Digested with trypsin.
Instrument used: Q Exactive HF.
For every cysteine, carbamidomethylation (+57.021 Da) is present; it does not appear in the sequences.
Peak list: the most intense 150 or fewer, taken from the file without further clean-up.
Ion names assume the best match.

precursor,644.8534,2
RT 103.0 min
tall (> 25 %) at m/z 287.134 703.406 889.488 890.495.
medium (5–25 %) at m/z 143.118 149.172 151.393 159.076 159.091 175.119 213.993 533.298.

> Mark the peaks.
175.119 y1+ +R | 533.298 y5+ | 703.406 y7+ +GL | 889.488 y8+ +W | 159.076 b2+ +AS | 287.134 b4+ +AG | 159.091 imm W | 890.495 y8+ isotope

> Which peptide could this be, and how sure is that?
- ASAGIWGLLTSGR: 0.99

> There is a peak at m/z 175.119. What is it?
m/z 175.119 is labelled y1+, which refers to the last residue (R), charge 1+.

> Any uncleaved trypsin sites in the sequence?
The peptide contains none.

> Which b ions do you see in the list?
b2 and b4.

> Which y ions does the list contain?
y1, y5, y7 and y8.